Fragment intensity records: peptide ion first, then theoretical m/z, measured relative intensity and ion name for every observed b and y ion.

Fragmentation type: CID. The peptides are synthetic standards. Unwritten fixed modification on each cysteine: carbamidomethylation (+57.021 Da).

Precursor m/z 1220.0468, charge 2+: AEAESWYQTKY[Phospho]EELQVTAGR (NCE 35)
1120.0070;100.00 y18^2
1019.9672;75.98 y16^2
1245.5511;62.01 y10
1474.6937;56.98 y12
1002.5214;43.99 y9
1373.6461;41.99 y11
631.3522;39.99 y6
744.4363;35.01 y7
976.4511;33.01 y15^2
1765.8157;30.00 y14
503.2936;25.00 y5
873.4789;24.00 y8
404.2252;23.00 y4
883.4114;21.00 y14^2
1566.6149;18.01 b12
1808.7415;16.00 b14
1437.5723;15.00 b11
1695.6575;14.00 b13
1066.4476;10.00 b9
1084.4884;9.00 y17^2
1936.8000;9.00 b15
965.4000;8.00 b8
837.3414;7.00 b7
1184.5283;7.00 y19^2
1194.5426;7.00 b10
674.2780;4.00 b6
968.9037;3.00 b15^2
1104.4802;3.00 b18^2
1602.7523;3.00 y13
801.8798;2.00 y13^2
848.3323;2.00 b13^2
401.1667;1.00 b4
597.7749;1.00 b10^2
783.8110;1.00 b12^2
1132.9910;1.00 b19^2

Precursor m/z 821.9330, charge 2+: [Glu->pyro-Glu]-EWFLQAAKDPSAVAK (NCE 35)
572.3402;100.00 y6
1071.5258;91.02 b9
757.3668;37.99 b6
957.5364;31.01 y10
687.3672;30.00 y7
886.4993;25.00 y9
445.1870;23.00 b3
558.2711;13.00 b4
686.3297;8.00 b5
1425.7162;8.00 b13
599.8431;7.00 y12^2
1085.5950;7.00 y11
1326.6477;6.00 b12
543.3011;5.00 y11^2
673.3774;5.00 y13^2
828.4039;4.00 b7
1496.7533;4.00 b14
317.2183;3.00 y3
408.2347;3.00 y8^2
443.7533;3.00 y9^2
388.2554;2.00 y4
536.2665;2.00 b9^2
584.7929;2.00 b10^2
628.3090;2.00 b11^2
713.3617;2.00 b13^2
815.4622;2.00 y8
298.1186;1.00 b2
475.2875;1.00 y5
479.2718;1.00 y10^2
956.4988;1.00 b8

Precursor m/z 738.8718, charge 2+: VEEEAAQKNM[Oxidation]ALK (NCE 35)
624.8163;100.00 y11^2
592.3123;77.00 y5
919.5030;68.99 y8
720.4073;58.98 y6
990.5401;46.00 y9
848.4658;38.99 y7
689.3376;34.01 y12^2
560.2950;31.01 y10^2
1330.6307;25.00 b12
495.7737;22.00 y9^2
629.2777;18.01 b6
757.3363;18.01 b7
487.2035;14.00 b4
558.2406;14.00 b5
1119.5826;14.00 y10
1217.5466;13.00 b11
1248.6252;13.00 y11
229.1183;11.00 b2
358.1609;10.00 b3
999.4742;10.00 b9
260.1969;8.00 y2
331.2340;8.00 y3
478.2694;8.00 y4
609.2770;8.00 b11^2
885.4312;7.00 b8
1146.5095;7.00 b10
573.7584;5.00 b10^2
460.2551;4.00 y8^2
500.2407;4.00 b9^2
665.8190;3.00 b12^2
424.7366;2.00 y7^2

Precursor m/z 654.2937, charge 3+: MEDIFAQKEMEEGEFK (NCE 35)
850.8954;100.00 y14^2
736.8400;42.99 y12^2
915.4167;41.99 y15^2
793.3820;12.00 y13^2
663.3057;9.00 y11^2
738.3304;8.00 y6
261.0904;7.00 b2
376.1173;7.00 b3
636.2698;7.00 b5
609.2878;5.00 y5
869.3710;5.00 y7
489.2014;4.00 b4
612.2754;4.00 b10^2
627.7872;4.00 y10^2
834.3500;4.00 b14^2
480.2453;3.00 y4
546.7551;3.00 b9^2
563.7579;3.00 y9^2
998.4135;3.00 y8
294.1812;2.00 y2
835.3655;2.00 b7
1092.5031;2.00 b9
707.3069;1.00 b6
741.3180;1.00 b12^2
907.8842;1.00 b15^2

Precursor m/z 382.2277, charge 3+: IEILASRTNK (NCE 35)
451.7745;100.00 y8^2
516.2958;28.00 y9^2
243.1339;15.00 b2
499.7851;10.00 b9^2
395.2325;7.00 y7^2
338.6905;4.00 y6^2
676.3737;2.00 y6
356.2180;1.00 b3

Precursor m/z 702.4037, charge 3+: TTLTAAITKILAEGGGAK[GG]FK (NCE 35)
778.4206;100.00 y7
809.4698;99.02 y15^2
978.5003;77.98 y9
664.3777;71.00 y5
952.0542;64.01 y18^2
721.3992;50.00 y6
844.9883;45.00 y16^2
692.9059;42.99 b14^2
895.5121;42.99 y17^2
773.4404;40.99 b8
980.0491;39.99 b19^2
536.3191;37.99 y3
907.4632;37.01 y8
717.4092;32.01 y13^2
1014.6194;30.00 b10
672.3926;28.00 b7
607.3562;26.00 y4
666.8853;26.00 y12^2
749.9274;21.00 b16^2
602.8379;20.00 y11^2
559.3086;18.99 b6
1127.7035;18.01 b11
546.2958;17.00 y10^2
901.5353;17.00 b9
906.5149;16.00 b18^2
599.8739;15.00 b12^2
454.2352;14.00 y8^2
489.7538;13.00 y9^2
294.1812;12.00 y2
389.7140;11.00 y7^2
417.2344;10.00 b4
488.2715;10.00 b5
507.8133;8.00 b10^2
564.3553;8.00 b11^2
1091.5844;8.00 y10
451.2713;7.00 b9^2
1198.7406;7.00 b12
361.2032;5.00 y6^2
785.4460;5.00 b17^2
1002.5781;5.00 y19^2
332.6925;4.00 y5^2
1327.7832;4.00 b13
1204.6685;3.00 y11
316.1867;2.00 b3
268.6632;1.00 y3^2
304.1818;1.00 y4^2
1384.8046;1.00 b14
1569.8846;1.00 b17

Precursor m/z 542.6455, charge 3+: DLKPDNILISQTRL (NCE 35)
747.9174;100.00 b13^2
455.2556;33.01 b8^2
604.3413;24.00 y5
717.4254;22.00 y6
511.7977;20.00 b9^2
796.4199;17.00 b7
909.5040;12.00 b8
389.2507;11.00 y3
359.2163;9.00 y6^2
517.3093;9.00 y4
619.3430;9.00 b11^2
398.7136;7.00 b7^2
555.3137;7.00 b10^2
586.8353;6.00 y10^2
699.4092;6.00 y12^2
357.2133;5.00 b3
415.7584;5.00 y7^2
669.8668;5.00 b12^2
683.3359;5.00 b6
288.2030;3.00 y2
302.6743;3.00 y5^2
830.5094;3.00 y7
229.1183;2.00 b2
342.1716;2.00 b6^2
1022.5881;2.00 b9
472.3004;1.00 y8^2

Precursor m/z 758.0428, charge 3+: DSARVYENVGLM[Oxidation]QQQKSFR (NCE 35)
740.3484;100.00 b13^2
726.3748;85.71 y12^2
1034.4901;85.71 b9
1091.5116;85.71 b10
409.2194;71.43 y3
821.3788;71.43 b7
921.4901;71.43 y7
665.3729;57.14 y5
793.4315;57.14 y6
935.4218;57.14 b8
1204.5957;57.14 b11
534.7664;42.86 y8^2
537.3143;42.86 y4
619.8192;42.86 y10^2
692.3362;42.86 b6
1035.5311;42.86 y17^2
591.3084;28.57 y9^2
602.8015;28.57 b11^2
669.3533;28.57 y11^2
872.4278;28.57 y14^2
975.9705;28.57 b17^2
1049.5048;28.57 b18^2
1068.5255;28.57 y8
1238.6310;28.57 y10
322.1874;14.29 y2
430.2045;14.29 b4
468.2145;14.29 b8^2
529.2729;14.29 b5
546.2595;14.29 b10^2
676.3192;14.29 b12^2
790.8961;14.29 y13^2
804.3777;14.29 b14^2

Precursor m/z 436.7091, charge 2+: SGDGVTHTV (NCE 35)
457.2405;100.00 y4
416.1776;54.98 b5
613.3304;36.01 y6
728.3574;27.00 y7
260.0877;26.00 b3
356.1928;18.01 y3
378.1696;17.00 b8^2
556.3090;14.00 y5
364.6823;12.00 y7^2
654.2842;11.00 b7
145.0608;10.00 b2
219.1339;8.00 y2
317.1092;8.00 b4
755.3318;7.00 b8
517.2253;5.00 b6
393.1931;3.00 y8^2
785.3788;3.00 y8
278.6581;2.00 y5^2
327.6457;1.00 b7^2

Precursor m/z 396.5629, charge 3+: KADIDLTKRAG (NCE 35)
530.2933;100.00 y10^2
323.2057;88.57 y6^2
437.2613;34.28 y8^2
494.7747;22.85 y9^2
379.2082;20.00 b7^2
543.2773;20.00 b5
380.7192;17.14 y7^2
431.2725;11.43 y4
532.3202;11.43 y5
266.6637;8.57 y5^2
272.1423;5.71 b5^2
315.1663;5.71 b3
521.3062;5.71 b9^2
303.1775;2.86 y3

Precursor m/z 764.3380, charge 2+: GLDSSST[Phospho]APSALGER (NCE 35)
729.3890;100.00 y7
735.8272;24.00 y14^2
800.4261;18.99 y8
361.1830;18.01 y3
474.2671;14.00 y4
621.7717;9.00 y12^2
679.2852;9.00 y13^2
728.2498;8.00 b7
1068.4722;8.00 y10
545.3042;6.00 y5
632.3362;6.00 y6
799.2869;6.00 b8
981.4401;6.00 y9
460.2038;5.00 b5
1155.5042;4.00 y11
373.1718;3.00 b4
547.2358;3.00 b6
578.2557;3.00 y11^2
1167.4929;3.00 b12
983.3718;2.00 b10
1242.5361;2.00 y12
1353.5570;2.00 b14
286.1397;1.00 b3
304.1616;1.00 y2
534.7397;1.00 y10^2
896.3397;1.00 b9
1054.4088;1.00 b11

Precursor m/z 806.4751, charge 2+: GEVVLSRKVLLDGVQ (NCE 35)
655.3956;100.00 b12^2
968.5887;46.00 b9
733.4405;33.01 b14^2
1081.6729;32.01 b10
1194.7568;22.00 b11
741.4254;15.00 b7
713.4431;13.00 y13^2
869.5203;13.00 b8
683.9062;12.00 b13^2
385.2082;11.00 b4
498.2922;10.00 b5
286.1397;9.00 b3
1309.7838;8.00 b12
644.3614;7.00 y6
597.8821;6.00 b11^2
1114.6578;6.00 y10
585.3243;5.00 b6
1465.8737;5.00 b14
484.7980;4.00 b9^2
531.2773;4.00 y5
541.3400;4.00 b10^2
1227.7419;4.00 y11
871.5247;3.00 y8
418.1932;2.00 y4
514.3166;2.00 y9^2
614.3746;2.00 y11^2
663.9088;2.00 y12^2
743.4298;2.00 y7
1027.6259;2.00 y9
435.2638;1.00 b8^2
557.8326;1.00 y10^2
1366.8053;1.00 b13